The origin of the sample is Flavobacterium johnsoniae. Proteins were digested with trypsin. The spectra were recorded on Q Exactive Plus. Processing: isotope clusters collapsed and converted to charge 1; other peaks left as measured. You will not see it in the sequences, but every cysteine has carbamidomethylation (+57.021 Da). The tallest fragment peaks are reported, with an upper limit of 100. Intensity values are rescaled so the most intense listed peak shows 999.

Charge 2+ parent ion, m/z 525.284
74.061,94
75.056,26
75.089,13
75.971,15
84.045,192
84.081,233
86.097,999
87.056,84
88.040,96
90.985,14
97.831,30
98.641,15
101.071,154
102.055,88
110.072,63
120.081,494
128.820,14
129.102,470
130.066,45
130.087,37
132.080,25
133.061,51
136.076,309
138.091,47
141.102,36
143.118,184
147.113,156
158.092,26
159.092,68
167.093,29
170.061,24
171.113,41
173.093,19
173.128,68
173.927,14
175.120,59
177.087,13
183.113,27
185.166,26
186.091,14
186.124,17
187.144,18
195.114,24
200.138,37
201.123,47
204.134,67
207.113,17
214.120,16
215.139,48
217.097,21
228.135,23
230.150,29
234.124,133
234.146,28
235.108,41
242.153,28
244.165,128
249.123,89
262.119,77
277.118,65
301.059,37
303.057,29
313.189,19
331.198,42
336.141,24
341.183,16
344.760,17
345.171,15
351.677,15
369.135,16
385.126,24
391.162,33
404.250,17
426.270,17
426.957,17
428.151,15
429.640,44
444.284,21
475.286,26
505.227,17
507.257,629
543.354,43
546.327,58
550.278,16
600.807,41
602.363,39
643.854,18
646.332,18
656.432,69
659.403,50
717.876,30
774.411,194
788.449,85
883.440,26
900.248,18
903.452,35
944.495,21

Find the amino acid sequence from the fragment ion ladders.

The neutral mass is 1048.553 Da for the 2+ precursor at m/z 525.284.

y series, C-terminal end first, starting from the mass of water plus a proton (19.018):
y1 147.113: +128.095 = K
y2 234.146: +87.033 = S
y4 404.250: +170.104 = a gap (could be A + V, or G + L/I, in either order)
y5 475.286: +71.036 = A
y6 546.327: +71.041 = A
y7 659.403: +113.076 = L/I
y8 788.449: +129.046 = E
Last y ion to whole peptide (MH+): 261.11 = a gap (could be F + N, in either order)

From the N-terminus, the b series, with one proton (1.007) as its origin:
b2 262.119: +261.112 = a gap (could be F + N, in either order)
b3 391.162: +129.043 = E
b? 646.332: +255.170 = a gap (could be R + V, in either order)
b? 903.452: +257.120 = a gap (could be A + W, or E + K, or E + Q, in either order)
Last b ion to MH+ minus water: 128.10 = K

These singly charged ions give only part of the sequence: [261.112 Da]ELAA[170.104 Da]SK. Read L as L or I.

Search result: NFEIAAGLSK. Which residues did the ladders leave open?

NF weighs 261.111, for the gap of 261.112.
GL weighs 170.106, for the gap of 170.104.
The peptide's calculated mass is 1048.555 Da.

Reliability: secure, 99%
Fragment ions:
- E-H2O immonium, 84.045
- K-NH3 immonium, 84.081
- L/I immonium, 86.097
- a1, 87.056
- E immonium, 102.055
- F immonium, 120.081
- y1-H2O, 129.102
- y1-NH3, 130.087
- y1, 147.113
- a2, 234.124
- y2, 234.146
- b2, 262.119
- int IAAG, 313.189
- b3, 391.162
- y4, 404.250
- y5, 475.286
- y6, 546.327
- b6, 646.332
- y7, 659.403
- y8, 788.449
- b9, 903.452